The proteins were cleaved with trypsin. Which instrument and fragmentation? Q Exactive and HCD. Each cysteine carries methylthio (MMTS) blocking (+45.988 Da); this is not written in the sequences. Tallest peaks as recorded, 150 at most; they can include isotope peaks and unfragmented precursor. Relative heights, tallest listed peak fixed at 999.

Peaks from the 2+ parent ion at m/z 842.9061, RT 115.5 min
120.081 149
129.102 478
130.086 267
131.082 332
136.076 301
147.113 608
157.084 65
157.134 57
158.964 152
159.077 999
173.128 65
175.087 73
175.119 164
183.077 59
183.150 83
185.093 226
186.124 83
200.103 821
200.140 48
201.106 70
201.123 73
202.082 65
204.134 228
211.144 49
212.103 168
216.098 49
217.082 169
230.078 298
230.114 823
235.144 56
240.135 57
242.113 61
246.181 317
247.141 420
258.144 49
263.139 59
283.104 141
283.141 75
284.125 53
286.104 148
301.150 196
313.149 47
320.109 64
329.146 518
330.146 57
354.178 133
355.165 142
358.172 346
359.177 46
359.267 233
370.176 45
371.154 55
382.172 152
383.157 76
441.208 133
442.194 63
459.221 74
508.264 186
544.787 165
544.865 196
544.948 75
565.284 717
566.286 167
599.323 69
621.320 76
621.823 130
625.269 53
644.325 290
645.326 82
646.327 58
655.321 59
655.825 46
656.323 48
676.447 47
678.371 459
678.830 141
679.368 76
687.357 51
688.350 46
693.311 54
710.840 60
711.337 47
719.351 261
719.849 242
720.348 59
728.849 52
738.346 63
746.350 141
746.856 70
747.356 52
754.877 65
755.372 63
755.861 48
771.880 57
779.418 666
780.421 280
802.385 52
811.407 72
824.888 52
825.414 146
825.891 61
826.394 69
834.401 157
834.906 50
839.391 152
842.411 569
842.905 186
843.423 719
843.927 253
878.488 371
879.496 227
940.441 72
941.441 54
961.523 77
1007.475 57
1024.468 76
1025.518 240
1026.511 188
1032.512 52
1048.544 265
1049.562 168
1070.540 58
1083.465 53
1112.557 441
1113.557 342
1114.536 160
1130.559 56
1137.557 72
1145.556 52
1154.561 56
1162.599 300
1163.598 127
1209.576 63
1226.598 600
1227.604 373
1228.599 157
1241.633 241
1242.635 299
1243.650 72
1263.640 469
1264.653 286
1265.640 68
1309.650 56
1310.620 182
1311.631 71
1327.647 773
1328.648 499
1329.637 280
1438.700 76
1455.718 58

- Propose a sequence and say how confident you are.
  SAAQTNSM(ox)VTLGCLVK (almost certain)

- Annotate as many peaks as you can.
  147.11: y1 +K; 246.18: y2 +V; 359.27: y3 +L; 508.26: y4 +C; 565.28: y5 +G; 678.37: y6 +L; 779.42: y7 +T; 878.49: y8 +V; 1025.52: y9 +M(ox); 1112.56: y10 +S; 1226.60: y11 +N; 1327.65: y12 +T; 1455.72: y13 +Q; 159.08: b2 +SA; 230.11: b3 +A; 358.17: b4 +Q; 459.22: b5 +T; 129.10: y1-H2O; 130.09: y1-NH3; 961.52: y9-CH4SO; 1162.60: y11-CH4SO; 1209.58: y11-NH3; 1263.64: y12-CH4SO; 1309.65: y12-H2O; 1310.62: y12-NH3; 655.32: y12-H2O^2; 719.35: y13-H2O^2; 754.88: y14-H2O^2; 212.10: b3-H2O; 441.21: b5-H2O; 442.19: b5-NH3; 1113.56: b12-CH4SO; 131.08: a2; 834.40: precursor-NH3^2; 842.91: precursor^2; 173.13: int(VT-CO); 200.10: int(AQ); 201.12: int(VT); 202.08: int(NS); 216.10: int(TN); 283.14: int(AQT-H2O); 301.15: int(AQT); 320.11: int(LGC); 201.11: int(AQ) iso1; 359.18: b4 iso1; 566.29: y5 iso1; 655.83: y12-H2O^2 iso1; 656.32: y12-H2O^2 iso2; 679.37: y6 iso1; 719.85: y13-H2O^2 iso1; 720.35: y13-H2O^2 iso2; 780.42: y7 iso1; 834.91: precursor-NH3^2 iso1; 879.50: y8 iso1; 1163.60: y11-CH4SO iso1; 1227.60: y11 iso1; 1228.60: y11 iso2; 1264.65: y12-CH4SO iso1; 1311.63: y12-NH3 iso1; 1328.65: y12 iso1

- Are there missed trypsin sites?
  No site was missed.

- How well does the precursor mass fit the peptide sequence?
  The theoretical m/z is 842.9070, which gives an error of -1.0 ppm.

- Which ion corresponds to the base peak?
  Peak at m/z 159.077, assigned b2: the first 2 residues (SA), charge 1+.

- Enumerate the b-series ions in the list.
  b2, b3, b4 and b5.